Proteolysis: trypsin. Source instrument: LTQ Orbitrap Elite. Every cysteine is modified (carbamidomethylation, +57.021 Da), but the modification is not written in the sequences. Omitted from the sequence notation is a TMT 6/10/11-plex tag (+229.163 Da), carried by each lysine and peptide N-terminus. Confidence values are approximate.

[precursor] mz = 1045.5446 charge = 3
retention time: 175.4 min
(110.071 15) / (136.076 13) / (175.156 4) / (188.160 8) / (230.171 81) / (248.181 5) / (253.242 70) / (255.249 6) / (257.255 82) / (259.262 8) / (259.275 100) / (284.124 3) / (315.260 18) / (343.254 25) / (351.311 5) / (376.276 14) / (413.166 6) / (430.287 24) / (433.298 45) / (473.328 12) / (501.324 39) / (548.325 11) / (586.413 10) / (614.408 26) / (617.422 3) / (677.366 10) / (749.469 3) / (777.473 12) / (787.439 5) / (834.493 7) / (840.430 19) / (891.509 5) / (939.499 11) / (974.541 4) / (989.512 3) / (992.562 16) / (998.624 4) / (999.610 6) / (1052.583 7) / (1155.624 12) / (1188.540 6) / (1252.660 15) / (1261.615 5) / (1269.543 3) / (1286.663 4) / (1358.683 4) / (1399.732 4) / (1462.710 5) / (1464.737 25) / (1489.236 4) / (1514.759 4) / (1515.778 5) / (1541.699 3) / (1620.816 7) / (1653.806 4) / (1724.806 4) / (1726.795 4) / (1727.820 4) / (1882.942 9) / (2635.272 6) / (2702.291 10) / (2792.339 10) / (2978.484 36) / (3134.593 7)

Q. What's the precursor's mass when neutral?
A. It comes to 3133.612 Da, via (m/z − 1.00728) × 3.

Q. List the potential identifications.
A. LSAIYGGTYMLDRPDAEIVYEDGK [99%]

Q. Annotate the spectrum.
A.
376.276  y1 +K
433.298  y2 +G
548.325  y3 +D
677.366  y4 +E
840.430  y5 +Y
939.499  y6 +V
1052.583  y7 +I
1252.660  y9 +AE
1464.737  y11 +PD
2792.339  y23
343.254  b1 +L
430.287  b2 +S
501.324  b3 +A
614.408  b4 +I
777.473  b5 +Y
834.493  b6 +G
891.509  b7 +G
992.562  b8 +T
1155.624  b9 +Y
1286.663  b10 +M
1882.942  b15
974.541  b8-H2O
315.260  a1
473.328  a3
586.413  a4
3134.593  precursor
284.124  int PDA
413.166  int PDAE
136.076  imm Y
230.171  tag ion

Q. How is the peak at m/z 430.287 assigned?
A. m/z: 430.287 | Ion: b2 | Description: the first 2 residues (LS), charge 1+

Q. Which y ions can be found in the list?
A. y1, y2, y3, y4, y5, y6, y7, y9, y11 and y23.

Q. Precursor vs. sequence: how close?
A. Compared with the calculated m/z (1045.5422), the error amounts to +2.3 ppm.

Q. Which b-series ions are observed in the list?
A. b1, b2, b3, b4, b5, b6, b7, b8, b9, b10 and b15.